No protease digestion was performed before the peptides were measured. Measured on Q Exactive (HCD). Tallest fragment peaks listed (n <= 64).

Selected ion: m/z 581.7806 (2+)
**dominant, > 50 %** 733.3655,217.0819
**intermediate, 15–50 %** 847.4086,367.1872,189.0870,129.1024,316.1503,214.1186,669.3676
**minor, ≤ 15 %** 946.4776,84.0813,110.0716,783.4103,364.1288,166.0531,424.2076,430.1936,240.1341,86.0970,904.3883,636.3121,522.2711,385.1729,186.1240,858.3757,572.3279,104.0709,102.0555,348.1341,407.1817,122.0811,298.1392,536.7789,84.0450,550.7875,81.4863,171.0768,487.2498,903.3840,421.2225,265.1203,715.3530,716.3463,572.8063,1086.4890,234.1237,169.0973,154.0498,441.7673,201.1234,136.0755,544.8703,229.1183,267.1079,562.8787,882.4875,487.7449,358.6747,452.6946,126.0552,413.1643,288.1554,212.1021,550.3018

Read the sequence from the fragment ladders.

Precursor (2+) at m/z 581.7806: neutral mass 1161.547 Da.

Beginning at water plus a proton (19.018), read the y ions from the C-terminus:
y1 166.0531: +147.0353 = M(+15.99)
y2 265.1203: +99.0672 = V
y3 421.2225: +156.1022 = R
y4 522.2711: +101.0486 = T
y5 636.3121: +114.0410 = N
y6 733.3655: +97.0534 = P
y7 847.4086: +114.0431 = N
y8 946.4776: +99.0690 = V
End of the y ladder to MH+: 216.08 = a gap that may be C + L/I, or D + T, or E + S (this step gives no order)

In the b series, reading runs from the N-terminus and begins at a proton (1.007):
b2 217.0819: +216.0746 = a gap that may be C + L/I, or D + T, or E + S (this step gives no order)
b3 316.1503: +99.0684 = V
b4 430.1936: +114.0433 = N

Combined: [216.0746]VNPNTRVM[+15.9949]. These steps give only the mass of each gap.

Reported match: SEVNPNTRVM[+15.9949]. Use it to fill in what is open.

216.0746 = SE (calculated 216.075)
The peptide's calculated mass is 1161.545 Da.

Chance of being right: 99%
Annotation: 84.0450 is immonium E-H2O; 102.0555 is immonium E; 166.0531 is y1+; 186.1240 is int VN-CO; 189.0870 is a2+; 201.1234 is y2-CH4SO+; 212.1021 is int NP; 214.1186 is int VN; 217.0819 is b2+; 229.1183 is int EV; 265.1203 is y2+; 288.1554 is a3+; 298.1392 is b3-H2O+; 316.1503 is b3+; 358.6747 is y6-NH3++; 367.1872 is y6++; 413.1643 is b4-NH3+; 421.2225 is y3+; 424.2076 is y7++; 430.1936 is b4+; 522.2711 is y4+; 636.3121 is y5+; 669.3676 is y6-CH4SO+; 715.3530 is y6-H2O+; 716.3463 is y6-NH3+; 733.3655 is y6+; 783.4103 is y7-CH4SO+; 847.4086 is y7+; 946.4776 is y8+